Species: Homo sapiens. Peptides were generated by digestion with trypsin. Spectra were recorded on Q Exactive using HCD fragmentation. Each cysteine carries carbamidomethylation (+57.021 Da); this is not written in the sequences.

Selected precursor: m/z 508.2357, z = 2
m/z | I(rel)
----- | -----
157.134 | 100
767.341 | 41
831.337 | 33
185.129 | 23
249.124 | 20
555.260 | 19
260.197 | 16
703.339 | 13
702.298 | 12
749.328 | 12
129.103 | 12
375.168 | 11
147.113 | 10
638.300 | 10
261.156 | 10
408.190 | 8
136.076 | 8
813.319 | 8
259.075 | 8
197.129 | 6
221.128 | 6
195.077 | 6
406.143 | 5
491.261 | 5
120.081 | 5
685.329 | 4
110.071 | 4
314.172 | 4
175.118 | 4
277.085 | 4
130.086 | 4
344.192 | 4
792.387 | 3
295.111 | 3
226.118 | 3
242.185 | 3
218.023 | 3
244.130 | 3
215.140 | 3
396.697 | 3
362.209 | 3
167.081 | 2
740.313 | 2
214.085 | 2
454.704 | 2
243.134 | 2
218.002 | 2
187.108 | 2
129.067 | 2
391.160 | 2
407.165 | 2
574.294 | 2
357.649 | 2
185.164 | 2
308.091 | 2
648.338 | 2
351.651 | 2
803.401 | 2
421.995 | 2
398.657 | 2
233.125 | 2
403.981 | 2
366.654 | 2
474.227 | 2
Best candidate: AIEM[+15.9949]FM[+15.9949]NK
Estimated confidence: very strong
Modifications: oxidation on M4 and oxidation on M6; Share of listed intensity explained: 66%; Bonds covered: 6 of 7; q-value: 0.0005; Measured neutral mass: 1014.457 Da
Matched peaks:
m/z 120.081: imm. F
m/z 129.103: y1-H2O
m/z 130.086: y1-NH3
m/z 147.113: y1
m/z 157.134: a2
m/z 185.129: b2
m/z 215.140: int(IE-CO)
m/z 243.134: int(IE)
m/z 244.130: y2-NH3
m/z 259.075: int(EM[+15.9949]-H2O)
m/z 261.156: y2
m/z 277.085: int(EM[+15.9949])
m/z 295.111: int(M[+15.9949]F)
m/z 314.172: b3
m/z 344.192: y3-CH4SO
m/z 351.651: y5²⁺
m/z 391.160: y3-NH3
m/z 407.165: y6-H2O²⁺
m/z 408.190: y3
m/z 491.261: y4-CH4SO
m/z 555.260: y4
m/z 638.300: y5-CH4SO
m/z 702.298: y5
m/z 767.341: y6-CH4SO
m/z 813.319: y6-H2O
m/z 831.337: y6